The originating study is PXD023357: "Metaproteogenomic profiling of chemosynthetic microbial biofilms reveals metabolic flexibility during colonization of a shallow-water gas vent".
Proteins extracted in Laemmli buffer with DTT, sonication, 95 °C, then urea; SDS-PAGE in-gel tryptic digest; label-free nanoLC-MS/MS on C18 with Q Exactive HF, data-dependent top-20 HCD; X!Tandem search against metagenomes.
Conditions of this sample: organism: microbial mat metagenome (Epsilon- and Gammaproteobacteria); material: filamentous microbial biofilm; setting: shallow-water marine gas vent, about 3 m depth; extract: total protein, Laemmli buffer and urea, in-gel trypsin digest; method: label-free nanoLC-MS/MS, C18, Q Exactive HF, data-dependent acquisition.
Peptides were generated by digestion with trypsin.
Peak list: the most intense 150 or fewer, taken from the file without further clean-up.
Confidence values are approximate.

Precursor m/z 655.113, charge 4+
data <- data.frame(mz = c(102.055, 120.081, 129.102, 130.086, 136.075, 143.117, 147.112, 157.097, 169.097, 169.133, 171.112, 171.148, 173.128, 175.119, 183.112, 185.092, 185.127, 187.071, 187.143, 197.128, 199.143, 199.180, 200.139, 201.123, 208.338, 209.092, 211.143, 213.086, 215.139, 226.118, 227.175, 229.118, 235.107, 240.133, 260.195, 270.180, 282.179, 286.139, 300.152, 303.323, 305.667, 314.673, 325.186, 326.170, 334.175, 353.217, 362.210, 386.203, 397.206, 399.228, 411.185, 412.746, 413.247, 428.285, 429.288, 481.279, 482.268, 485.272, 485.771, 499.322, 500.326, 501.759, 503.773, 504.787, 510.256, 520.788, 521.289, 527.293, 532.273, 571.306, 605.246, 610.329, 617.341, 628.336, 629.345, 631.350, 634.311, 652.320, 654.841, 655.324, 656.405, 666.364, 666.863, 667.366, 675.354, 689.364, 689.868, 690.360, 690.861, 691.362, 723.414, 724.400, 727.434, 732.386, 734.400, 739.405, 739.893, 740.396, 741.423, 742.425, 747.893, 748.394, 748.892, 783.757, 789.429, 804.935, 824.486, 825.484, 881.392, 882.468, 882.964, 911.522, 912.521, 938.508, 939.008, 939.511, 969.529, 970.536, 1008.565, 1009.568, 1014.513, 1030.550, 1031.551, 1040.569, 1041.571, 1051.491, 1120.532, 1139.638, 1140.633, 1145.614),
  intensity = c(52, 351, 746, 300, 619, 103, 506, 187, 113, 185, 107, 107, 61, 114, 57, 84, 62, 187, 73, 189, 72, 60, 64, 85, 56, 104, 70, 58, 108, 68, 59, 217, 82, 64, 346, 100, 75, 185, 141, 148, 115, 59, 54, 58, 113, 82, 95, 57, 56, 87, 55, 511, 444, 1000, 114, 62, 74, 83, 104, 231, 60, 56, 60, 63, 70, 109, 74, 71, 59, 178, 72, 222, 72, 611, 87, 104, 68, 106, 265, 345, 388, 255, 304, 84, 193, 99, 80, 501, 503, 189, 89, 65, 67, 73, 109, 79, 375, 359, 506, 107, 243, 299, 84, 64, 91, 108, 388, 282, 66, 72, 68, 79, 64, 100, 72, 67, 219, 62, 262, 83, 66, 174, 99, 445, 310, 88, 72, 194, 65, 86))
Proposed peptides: none found
Measured neutral mass: 2616.423 Da